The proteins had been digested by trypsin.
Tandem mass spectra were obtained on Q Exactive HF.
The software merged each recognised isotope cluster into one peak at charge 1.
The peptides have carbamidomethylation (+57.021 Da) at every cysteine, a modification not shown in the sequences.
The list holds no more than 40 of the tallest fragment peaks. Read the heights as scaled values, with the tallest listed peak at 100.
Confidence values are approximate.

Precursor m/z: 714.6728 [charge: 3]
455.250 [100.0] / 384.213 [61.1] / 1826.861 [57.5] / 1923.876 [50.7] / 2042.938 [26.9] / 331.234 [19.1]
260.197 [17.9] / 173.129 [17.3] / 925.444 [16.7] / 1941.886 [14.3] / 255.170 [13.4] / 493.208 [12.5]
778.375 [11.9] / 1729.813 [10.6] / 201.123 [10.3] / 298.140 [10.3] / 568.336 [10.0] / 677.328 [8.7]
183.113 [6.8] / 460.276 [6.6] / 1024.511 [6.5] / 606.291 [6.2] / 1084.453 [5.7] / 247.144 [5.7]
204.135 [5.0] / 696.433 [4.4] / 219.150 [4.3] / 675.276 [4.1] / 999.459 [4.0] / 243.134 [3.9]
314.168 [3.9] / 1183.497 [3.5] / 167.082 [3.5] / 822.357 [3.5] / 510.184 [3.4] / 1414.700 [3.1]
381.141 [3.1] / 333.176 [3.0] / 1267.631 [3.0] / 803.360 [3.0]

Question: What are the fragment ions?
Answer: 204.135 (y2 +GK); 333.176 (y3 +E); 493.208 (y4 +C); 606.291 (y5 +I); 677.328 (y6 +A); 778.375 (y7 +T); 925.444 (y8 +F); 1024.511 (y9 +V); 1267.631 (y11 +DK); 1414.700 (y12 +F); 1729.813 (y15 +GEE); 1826.861 (y16 +P); 1941.886 (y17 +S[+27.9949]); 2042.938 (y18 +T); 201.123 (b2 +VT); 1923.876 (y17-H2O); 183.113 (b2-H2O); 298.140 (b3-H2O); 173.129 (a2); 219.150 (internal VF-CO); 247.144 (internal VF)

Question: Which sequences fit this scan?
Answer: VTS[+27.9949]PGEEFDKVFTAICEGK
Estimated probability: 90%

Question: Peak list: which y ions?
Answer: y2, y3, y4, y5, y6, y7, y8, y9, y11, y12, y15, y16, y17 and y18.

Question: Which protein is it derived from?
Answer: Phenylalanine ammonia-lyase 1 (PAL1, P35510), residues 687 to 705; the same sequence is also encoded elsewhere (other genes: 1).